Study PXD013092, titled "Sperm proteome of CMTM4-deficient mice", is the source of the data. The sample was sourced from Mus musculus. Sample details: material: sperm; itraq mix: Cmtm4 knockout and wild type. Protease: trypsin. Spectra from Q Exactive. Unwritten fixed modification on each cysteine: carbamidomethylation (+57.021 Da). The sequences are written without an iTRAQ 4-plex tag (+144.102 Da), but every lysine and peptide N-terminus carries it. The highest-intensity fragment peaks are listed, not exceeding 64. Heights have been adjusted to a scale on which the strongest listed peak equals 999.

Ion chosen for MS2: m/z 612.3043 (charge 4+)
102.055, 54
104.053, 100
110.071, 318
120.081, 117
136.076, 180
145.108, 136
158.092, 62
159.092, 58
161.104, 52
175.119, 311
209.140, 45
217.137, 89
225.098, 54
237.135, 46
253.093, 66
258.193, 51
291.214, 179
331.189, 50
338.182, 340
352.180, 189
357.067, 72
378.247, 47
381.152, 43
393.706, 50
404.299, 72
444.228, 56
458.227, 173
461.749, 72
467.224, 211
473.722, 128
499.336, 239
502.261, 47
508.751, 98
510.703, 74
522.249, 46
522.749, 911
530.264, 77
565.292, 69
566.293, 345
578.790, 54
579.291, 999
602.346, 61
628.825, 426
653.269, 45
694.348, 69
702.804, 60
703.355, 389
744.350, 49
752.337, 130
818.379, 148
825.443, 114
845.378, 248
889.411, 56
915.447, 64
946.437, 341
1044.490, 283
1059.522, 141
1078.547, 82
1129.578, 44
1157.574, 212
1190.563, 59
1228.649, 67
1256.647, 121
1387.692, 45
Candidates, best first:
1. MRPEQEELVMLGADHVEYR - 0.99
PTMs: only the fixed ones | Error: -0.9 ppm | Bonds covered: 14 of 18 | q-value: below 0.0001 | From protein: Protein-tyrosine sulfotransferase 2 (Tpst2, O88856) | Location: 44-62 | Precursor neutral mass: 2445.188 Da | Order not shown by the fragments: M1-Q5
Assigned peaks: immonium E (102.055) | immonium M (104.053) | immonium H (110.071) | immonium Y (136.076) | cleaved tag (145.108) | y1-NH3 (158.092) | y1 (175.119) | internal-HV-CO (209.140) | internal-DH-CO (225.098) | internal-HV (237.135) | internal-DH (253.093) | y2 (338.182) | y5++ (352.180) | internal-GADH (381.152) | b5++ (393.706) | b6++ (458.227) | y3 (467.224) | y8++ (473.722) | b7++ (522.749) | y9++ (530.264) | y4 (566.293) | b8++ (579.291) | b9++ (628.825) | b10++ (694.348) | y5 (703.355) | y6 (818.379) | y7 (889.411) | b6 (915.447) | y8 (946.437) | b7 (1044.490) | y9 (1059.522) | a8 (1129.578) | b8 (1157.574) | y10 (1190.563) | a9 (1228.649) | b9 (1256.647) | b10 (1387.692)